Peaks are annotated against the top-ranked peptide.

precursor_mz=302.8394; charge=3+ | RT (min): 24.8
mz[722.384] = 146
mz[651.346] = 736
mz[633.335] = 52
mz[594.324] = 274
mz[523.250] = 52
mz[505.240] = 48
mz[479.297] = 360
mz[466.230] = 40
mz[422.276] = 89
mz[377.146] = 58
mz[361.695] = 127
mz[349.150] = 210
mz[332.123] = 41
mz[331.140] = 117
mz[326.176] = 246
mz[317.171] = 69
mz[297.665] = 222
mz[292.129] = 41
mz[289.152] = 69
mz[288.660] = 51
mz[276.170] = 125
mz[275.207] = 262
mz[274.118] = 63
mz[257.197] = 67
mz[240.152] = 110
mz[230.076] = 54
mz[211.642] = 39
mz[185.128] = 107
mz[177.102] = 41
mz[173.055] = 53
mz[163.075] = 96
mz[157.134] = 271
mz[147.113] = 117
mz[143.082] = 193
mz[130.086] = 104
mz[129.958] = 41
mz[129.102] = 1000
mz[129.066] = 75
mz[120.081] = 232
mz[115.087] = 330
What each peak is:
147.113,y(1)
479.297,y(4)
240.152,y(4)++
594.324,y(5)
297.665,y(5)++
722.384,y(6)
361.695,y(6)++
185.128,b(2)
129.102,y(1)-H2O
130.086,y(1)-NH3
288.660,y(5)-H2O++
289.152,y(5)-NH3++
157.134,a(2)
120.081,immonium F
First choice: IAQDKFGK [confident]
Modifications: none
Formula: C41H67N11O12
Calculated mass: 905.4971 Da
Mass error: -0.8 ppm
Intensity explained: 50%
Taxon: Chlamydomonas reinhardtii
Precursor neutral mass: 905.496 Da

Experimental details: The sample comes from Chlamydomonas reinhardtii. Experimental condition: material: soluble secretome of mating gametes; extract: SDS-PAGE gel slice, tryptic digest. Digestion: trypsin. The peptides were measured on Orbitrap Fusion.